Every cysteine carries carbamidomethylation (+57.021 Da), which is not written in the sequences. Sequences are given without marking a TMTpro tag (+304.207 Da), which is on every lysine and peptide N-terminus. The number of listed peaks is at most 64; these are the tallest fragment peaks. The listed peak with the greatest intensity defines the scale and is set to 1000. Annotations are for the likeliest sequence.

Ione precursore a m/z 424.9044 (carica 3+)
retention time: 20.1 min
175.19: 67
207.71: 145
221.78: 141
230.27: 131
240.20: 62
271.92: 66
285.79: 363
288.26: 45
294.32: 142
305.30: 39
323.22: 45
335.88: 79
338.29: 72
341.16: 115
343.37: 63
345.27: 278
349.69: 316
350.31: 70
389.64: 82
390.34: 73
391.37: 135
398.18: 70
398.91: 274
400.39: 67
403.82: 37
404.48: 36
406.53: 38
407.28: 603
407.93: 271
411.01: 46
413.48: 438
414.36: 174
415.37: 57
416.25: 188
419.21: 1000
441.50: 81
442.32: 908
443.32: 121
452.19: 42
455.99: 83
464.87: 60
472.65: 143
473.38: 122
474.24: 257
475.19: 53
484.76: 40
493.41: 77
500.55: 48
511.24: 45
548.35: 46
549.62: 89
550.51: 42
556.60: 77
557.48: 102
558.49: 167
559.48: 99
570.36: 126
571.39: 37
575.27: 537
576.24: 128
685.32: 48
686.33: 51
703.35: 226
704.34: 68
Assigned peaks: 175.19 y(1)+ +R; 345.27 y(3)+ +GL; 474.24 y(4)+ +E; 575.27 y(5)+ +T; 703.35 y(6)+ +Q; 416.25 y(7)++ +Q; 442.32 b(1)+ +H; 221.78 b(1)++; 570.36 b(2)+ +Q; 285.79 b(2)++; 349.69 b(3)++ +Q; 400.39 b(4)++ +T; 464.87 b(5)++ +E; 493.41 b(6)++ +G; 391.37 b(4)-H2O++; 419.21 prec-H2O+++; 443.32 b(1)+ isotope; 475.19 y(4)+ isotope; 571.39 b(2)+ isotope; 576.24 y(5)+ isotope; 704.34 y(6)+ isotope
What it could be:
* HQQTEGLR, probability 99%
PTMs: only the fixed ones; Chemical formula: C47[13C]7H90N16[15N]2O17; Monoisotopic mass: 1271.6907 Da; Bonds covered: 7 of 7; From protein: Zinc finger homeobox protein 4 (ZFHX4, Q86UP3); Protein positions: 1045-1052; Protein's organism: Homo sapiens; Precursor neutral mass: 1271.691 Da; Stretches of unproven order: none

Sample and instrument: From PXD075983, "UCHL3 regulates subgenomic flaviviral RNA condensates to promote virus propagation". The sample comes from Homo sapiens. Digestion: trypsin. Instrument and fragmentation method: Q Exactive HF, CID. Fragments were measured at unit resolution, so match them within 0.5 m/z.